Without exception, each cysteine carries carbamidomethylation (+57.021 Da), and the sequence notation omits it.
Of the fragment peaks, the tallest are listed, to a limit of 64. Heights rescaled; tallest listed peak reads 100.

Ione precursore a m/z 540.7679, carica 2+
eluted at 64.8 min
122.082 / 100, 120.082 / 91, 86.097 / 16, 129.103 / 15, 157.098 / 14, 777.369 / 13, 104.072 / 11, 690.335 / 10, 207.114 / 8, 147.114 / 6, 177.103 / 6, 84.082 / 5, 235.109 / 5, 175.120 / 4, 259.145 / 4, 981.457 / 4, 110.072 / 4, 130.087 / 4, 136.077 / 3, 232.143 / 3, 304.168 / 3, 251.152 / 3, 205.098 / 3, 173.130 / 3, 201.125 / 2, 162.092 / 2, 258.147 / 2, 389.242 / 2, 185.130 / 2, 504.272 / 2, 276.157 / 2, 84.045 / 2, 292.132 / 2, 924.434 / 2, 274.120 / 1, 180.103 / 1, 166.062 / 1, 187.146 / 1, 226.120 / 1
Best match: VGFSGEDLEK - confident, 99%
Mods: none | Mass error: +7.2 ppm | Explained intensity: 60% | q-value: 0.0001 | Source protein: Secreted protein (8023952, B7P385) | Protein positions: 109-118
Peak labels:
122.082 / 100 (none), 120.082 / 91 (F immonium), 86.097 / 16 (L/I immonium), 129.103 / 15 (a2), 157.098 / 14 (b2), 777.369 / 13 (y7), 104.072 / 11 (none), 690.335 / 10 (y6), 207.114 / 8 (internal FS-CO), 147.114 / 6 (y1), 177.103 / 6 (internal GF-CO), 84.082 / 5 (K-NH3 immonium), 235.109 / 5 (internal FS), 175.120 / 4 (none), 259.145 / 4 (none), 981.457 / 4 (y9), 110.072 / 4 (none), 130.087 / 4 (y1-NH3), 136.077 / 3 (none), 232.143 / 3 (none), 304.168 / 3 (b3), 251.152 / 3 (none), 205.098 / 3 (internal GF), 173.130 / 3 (none), 201.125 / 2 (none), 162.092 / 2 (none), 258.147 / 2 (y2-H2O), 389.242 / 2 (y3), 185.130 / 2 (none), 504.272 / 2 (y4), 276.157 / 2 (y2), 84.045 / 2 (E-H2O immonium), 292.132 / 2 (internal GFS), 924.434 / 2 (y8), 274.120 / 1 (internal GFS-H2O), 180.103 / 1 (none), 166.062 / 1 (none), 187.146 / 1 (none), 226.120 / 1 (none)

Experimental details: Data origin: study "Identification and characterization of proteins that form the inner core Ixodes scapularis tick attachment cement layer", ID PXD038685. Organisms in this study: Ixodes scapularis and Oryctolagus cuniculus. Laser-captured cement from skin cryosections extracted in urea buffer, reduced (TCEP), alkylated (iodoacetamide), trypsin-digested in solution; nanoflow reversed-phase C18 LC-MS/MS on Easy NanoLC II with Q Exactive, searched against tick and rabbit proteins. Conditions of this sample: extract: urea protein extract, trypsin digest. Peptides were produced with trypsin as the protease. Tandem mass spectra were obtained on Q Exactive HF.